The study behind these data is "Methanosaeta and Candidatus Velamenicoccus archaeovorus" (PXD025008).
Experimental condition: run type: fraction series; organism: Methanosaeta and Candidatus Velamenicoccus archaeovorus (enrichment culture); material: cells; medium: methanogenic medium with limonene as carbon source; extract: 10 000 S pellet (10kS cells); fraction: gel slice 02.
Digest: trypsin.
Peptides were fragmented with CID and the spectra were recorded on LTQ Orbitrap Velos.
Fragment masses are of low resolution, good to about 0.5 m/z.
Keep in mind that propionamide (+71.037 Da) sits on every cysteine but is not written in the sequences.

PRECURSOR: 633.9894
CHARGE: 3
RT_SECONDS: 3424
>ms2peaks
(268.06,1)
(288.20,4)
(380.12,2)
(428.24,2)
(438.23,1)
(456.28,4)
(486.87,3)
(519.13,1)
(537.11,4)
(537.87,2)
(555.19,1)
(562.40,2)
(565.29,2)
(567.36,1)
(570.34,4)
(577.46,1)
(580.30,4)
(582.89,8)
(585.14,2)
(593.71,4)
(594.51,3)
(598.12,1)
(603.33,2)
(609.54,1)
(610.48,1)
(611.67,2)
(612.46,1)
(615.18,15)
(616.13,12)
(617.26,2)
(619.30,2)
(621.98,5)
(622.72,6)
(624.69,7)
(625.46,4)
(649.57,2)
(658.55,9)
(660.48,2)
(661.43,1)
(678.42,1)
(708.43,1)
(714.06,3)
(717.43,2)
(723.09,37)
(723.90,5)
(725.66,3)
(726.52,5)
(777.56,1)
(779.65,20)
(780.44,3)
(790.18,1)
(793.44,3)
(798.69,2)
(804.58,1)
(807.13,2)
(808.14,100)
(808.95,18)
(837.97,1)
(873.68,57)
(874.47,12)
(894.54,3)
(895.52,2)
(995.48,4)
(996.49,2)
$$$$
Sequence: GPMGLEELTTYKYEIR
How sure: 0.99
Alternatives: none found
Precursor error: +0.8 ppm
Explained intensity: 62%
Bond coverage: 9 of 15
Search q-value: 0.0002
Observed mass: 1898.946 Da
Explained peaks: {"288.20": "y2", "428.24": "a5", "456.28": "b5", "486.87": "y7 2+", "580.30": "y4", "582.89": "y14 3+", "615.18": "y15 3+", "658.55": "y10 2+", "723.09": "y11 2+", "779.65": "y12 2+", "807.13": "b14 2+", "808.14": "y13 2+", "873.68": "y14 2+"}